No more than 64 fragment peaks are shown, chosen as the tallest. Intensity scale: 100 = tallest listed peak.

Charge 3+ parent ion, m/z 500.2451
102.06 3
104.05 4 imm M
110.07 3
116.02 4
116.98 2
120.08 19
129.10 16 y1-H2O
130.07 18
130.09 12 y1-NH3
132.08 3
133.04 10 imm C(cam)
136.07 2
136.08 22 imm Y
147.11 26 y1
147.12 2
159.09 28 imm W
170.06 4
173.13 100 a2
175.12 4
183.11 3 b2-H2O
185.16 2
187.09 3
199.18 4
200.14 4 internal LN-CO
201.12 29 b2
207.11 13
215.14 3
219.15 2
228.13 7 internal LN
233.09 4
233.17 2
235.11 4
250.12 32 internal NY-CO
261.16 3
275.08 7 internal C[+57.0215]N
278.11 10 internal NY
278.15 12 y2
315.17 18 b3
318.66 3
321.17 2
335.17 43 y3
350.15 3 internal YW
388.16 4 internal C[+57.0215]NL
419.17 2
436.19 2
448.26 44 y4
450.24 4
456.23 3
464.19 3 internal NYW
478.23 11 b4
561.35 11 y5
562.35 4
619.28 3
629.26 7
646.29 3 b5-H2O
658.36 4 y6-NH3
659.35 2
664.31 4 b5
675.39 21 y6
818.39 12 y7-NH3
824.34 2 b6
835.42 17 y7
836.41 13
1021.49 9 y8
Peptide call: SLNYWC[+57.0215]NLLGMK
Assignment confidence: 0.99
Molecular formula: C67H103N17O18S2; Calculated mass: 1497.7108 Da; Mass error: +1.8 ppm; Backbone bonds with an ion: 10 of 11; Protein: Glyoxalase domain-containing protein 4 (GLOD4, Q9HC38); Protein positions: 166-177; Species: Homo sapiens; Neutral mass: 1497.713 Da; Order not shown by the fragments: S1-L2

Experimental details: The sample analysed here came from Homo sapiens. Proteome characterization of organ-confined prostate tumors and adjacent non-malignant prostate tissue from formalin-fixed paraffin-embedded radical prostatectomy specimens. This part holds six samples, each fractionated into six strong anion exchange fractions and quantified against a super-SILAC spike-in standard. Sample details: material: prostate tissue, FFPE radical prostatectomy; extract: whole cell protein extract, FASP digest; method: super-SILAC spike-in, SAX fractionation, Q Exactive. Enzyme: trypsin. The fragments were produced by HCD.